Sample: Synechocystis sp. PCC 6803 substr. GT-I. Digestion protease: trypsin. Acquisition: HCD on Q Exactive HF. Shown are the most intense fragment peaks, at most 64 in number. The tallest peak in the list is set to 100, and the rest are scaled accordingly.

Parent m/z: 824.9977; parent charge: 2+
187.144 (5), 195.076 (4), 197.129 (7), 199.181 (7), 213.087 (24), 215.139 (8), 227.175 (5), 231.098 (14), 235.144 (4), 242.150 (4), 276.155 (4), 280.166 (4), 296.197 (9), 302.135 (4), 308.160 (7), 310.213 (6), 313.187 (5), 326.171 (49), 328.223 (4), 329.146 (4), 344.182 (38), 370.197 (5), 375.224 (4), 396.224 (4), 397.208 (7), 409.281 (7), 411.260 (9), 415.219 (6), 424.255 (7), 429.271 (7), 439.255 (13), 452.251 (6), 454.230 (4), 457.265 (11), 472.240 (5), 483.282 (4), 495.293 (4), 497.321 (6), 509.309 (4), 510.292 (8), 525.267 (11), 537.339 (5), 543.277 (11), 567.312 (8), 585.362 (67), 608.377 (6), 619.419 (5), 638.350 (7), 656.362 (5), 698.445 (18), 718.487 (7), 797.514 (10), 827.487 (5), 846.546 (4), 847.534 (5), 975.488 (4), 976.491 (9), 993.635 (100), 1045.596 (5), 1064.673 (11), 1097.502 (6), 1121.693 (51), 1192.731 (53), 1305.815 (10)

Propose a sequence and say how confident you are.
- ETLIAGAPVVLPLVEK [99%]

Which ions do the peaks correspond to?
internal TL-CO = 187.144; internal PV = 197.129; internal LI-CO = 199.181; b2-H2O = 213.087; internal TL = 215.139; internal LI = 227.175; b2 = 231.098; internal IAG = 242.150; y2 = 276.155; internal PVV = 296.197; internal VLP = 310.213; internal IAGA = 313.187; b3-H2O = 326.171; internal TLI = 328.223; b3 = 344.182; y3 = 375.224; internal PVVL = 409.281; a4 = 429.271; b4-H2O = 439.255; b4 = 457.265; y9++ = 497.321; b5-H2O = 510.292; b6-H2O = 567.312; y5 = 585.362; internal PVVLPL = 619.419; b7-H2O = 638.350; b7 = 656.362; y6 = 698.445; y7 = 797.514; y9 = 993.635; y10 = 1064.673; y11 = 1121.693; y12 = 1192.731; y13 = 1305.815

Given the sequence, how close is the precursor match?
Calculated m/z: 824.9978; error: -0.2 ppm.

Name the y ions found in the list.
y2, y3, y5, y6, y7, y9, y10, y11, y12 and y13.

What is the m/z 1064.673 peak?
The annotation at m/z 1064.673 is y10, which stands for the last 10 residues (APVVLPLVEK), charge 1+.

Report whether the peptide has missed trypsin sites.
None were missed.